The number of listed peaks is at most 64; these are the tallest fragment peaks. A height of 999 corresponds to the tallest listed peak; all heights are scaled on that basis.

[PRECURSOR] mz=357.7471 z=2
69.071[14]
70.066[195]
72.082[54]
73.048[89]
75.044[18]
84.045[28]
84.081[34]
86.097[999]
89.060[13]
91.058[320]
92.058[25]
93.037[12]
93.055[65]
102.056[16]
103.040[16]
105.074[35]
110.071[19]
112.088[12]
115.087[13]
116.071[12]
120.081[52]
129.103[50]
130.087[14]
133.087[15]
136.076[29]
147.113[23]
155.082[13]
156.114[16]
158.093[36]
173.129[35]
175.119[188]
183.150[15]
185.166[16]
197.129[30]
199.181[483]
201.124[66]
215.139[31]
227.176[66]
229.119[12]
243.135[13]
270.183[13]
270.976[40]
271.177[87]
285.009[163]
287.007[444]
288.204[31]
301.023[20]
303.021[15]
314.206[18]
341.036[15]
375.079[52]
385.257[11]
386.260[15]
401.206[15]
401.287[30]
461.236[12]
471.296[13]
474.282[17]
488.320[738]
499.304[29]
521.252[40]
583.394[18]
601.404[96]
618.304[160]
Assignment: LIKAAAK
Certainty: 0.65
Lower-ranked matches: something else, probability 0.35
Labelled peaks: 147.113 = y1 | 488.320 = y5 | 601.404 = y6 | 227.176 = b2 | 129.103 = y1-H2O | 130.087 = y1-NH3 | 201.124 = y2-NH3 | 271.177 = y3-H2O | 471.296 = y5-NH3 | 199.181 = a2 | 84.081 = immonium K-NH3 | 86.097 = immonium L/I

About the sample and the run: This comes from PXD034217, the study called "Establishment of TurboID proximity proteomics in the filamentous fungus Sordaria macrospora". Taxonomy: Sordaria macrospora. Experimental condition: material: mycelium; medium: Sordaria Westergaard's medium with 50 nM biotin and 40 mg/L arginine; time: 4 days growth; treatment: biotin boost 10 µM, 30 min; extract: biotin affinity purification (Strep-Tactin). The peptides result from digestion with trypsin. Tandem mass spectra were obtained on Q Exactive HF. Peaks come from MaxQuant's processed lists, in which most multiply charged fragments are given as 1+.